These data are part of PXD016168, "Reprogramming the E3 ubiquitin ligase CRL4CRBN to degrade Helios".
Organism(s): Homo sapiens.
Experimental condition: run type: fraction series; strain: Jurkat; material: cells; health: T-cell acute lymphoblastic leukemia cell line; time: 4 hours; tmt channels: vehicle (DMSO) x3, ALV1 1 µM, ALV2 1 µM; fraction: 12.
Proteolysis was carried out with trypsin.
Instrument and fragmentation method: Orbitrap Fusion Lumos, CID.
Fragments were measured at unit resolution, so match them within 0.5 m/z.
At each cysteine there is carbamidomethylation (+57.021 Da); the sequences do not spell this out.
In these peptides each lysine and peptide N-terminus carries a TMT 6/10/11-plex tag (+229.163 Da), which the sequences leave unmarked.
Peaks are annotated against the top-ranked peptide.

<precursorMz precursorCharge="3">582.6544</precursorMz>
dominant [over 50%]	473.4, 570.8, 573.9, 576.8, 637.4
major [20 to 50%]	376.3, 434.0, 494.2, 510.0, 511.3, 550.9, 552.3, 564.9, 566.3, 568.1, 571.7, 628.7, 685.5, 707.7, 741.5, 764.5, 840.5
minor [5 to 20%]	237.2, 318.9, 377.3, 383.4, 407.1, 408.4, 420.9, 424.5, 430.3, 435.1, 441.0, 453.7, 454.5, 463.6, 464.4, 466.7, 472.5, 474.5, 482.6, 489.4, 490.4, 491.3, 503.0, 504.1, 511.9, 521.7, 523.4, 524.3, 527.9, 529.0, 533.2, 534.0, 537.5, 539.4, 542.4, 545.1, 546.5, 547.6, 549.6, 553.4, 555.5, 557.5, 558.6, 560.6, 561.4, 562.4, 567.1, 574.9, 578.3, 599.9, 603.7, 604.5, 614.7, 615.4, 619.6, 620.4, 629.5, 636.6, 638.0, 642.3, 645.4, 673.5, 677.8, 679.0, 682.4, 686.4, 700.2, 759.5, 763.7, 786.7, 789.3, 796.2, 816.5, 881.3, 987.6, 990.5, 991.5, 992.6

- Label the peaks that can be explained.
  {"376.3": "y1", "377.3": "y1 M+1", "420.9": "b6++", "430.3": "b2", "453.7": "y6++", "473.4": "y2", "474.5": "y2 M+1", "494.2": "b7++", "570.8": "b9-H2O++", "576.8": "precursor-H2O+++", "637.4": "b10++", "642.3": "b4", "645.4": "y4", "741.5": "b5", "759.5": "y5", "840.5": "b6", "987.6": "b7"}

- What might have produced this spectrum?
  SLPDVVM[Oxidation]NGDPK
Confidence: very strong

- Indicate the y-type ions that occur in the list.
  y1, y2, y4, y5 and y6.

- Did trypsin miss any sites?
  None were missed.

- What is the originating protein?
  Cysteine desulfurase (NFS1, Q9Y697), residues 336 to 347.

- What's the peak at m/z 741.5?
  Identity of m/z 741.5: b5 - the first 5 residues (SLPDV), charge 1+.